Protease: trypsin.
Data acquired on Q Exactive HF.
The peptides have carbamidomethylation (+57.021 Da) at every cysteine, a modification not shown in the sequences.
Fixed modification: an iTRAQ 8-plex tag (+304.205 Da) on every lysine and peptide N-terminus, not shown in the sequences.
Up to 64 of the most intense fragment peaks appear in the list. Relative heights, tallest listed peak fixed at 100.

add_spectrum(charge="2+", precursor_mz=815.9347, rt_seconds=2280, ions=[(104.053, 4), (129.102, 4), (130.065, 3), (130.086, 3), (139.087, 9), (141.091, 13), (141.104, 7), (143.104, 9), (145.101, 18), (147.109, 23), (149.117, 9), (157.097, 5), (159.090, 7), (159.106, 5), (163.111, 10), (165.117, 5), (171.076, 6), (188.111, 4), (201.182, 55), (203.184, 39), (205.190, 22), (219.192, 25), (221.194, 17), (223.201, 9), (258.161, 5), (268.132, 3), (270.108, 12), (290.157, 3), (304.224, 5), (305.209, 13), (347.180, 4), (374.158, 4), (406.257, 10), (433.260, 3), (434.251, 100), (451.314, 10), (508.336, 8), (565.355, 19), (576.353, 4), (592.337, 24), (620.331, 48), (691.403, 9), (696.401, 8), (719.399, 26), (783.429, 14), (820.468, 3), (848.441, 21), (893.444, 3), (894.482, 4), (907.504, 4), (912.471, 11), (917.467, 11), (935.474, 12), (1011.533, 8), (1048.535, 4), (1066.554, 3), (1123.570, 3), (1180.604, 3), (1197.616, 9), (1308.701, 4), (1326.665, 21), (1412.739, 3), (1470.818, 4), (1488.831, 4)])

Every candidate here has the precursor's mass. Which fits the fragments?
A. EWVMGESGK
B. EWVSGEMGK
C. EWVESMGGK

C fits best. b and y ions matched to peaks: 8 for A, 8 for B and 13 for C.

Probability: 99%
Fragment assignments: 451.314 y1, 508.336 y2, 565.355 y3, 696.401 y4, 783.429 y5, 912.471 y6, 1011.533 y7, 1197.616 y8, 434.251 b1, 620.331 b2, 719.399 b3, 848.441 b4, 935.474 b5, 917.467 b5-H2O, 406.257 a1, 592.337 a2, 691.403 a3, 104.053 imm(M), 159.090 imm(W), 305.209 cleaved tag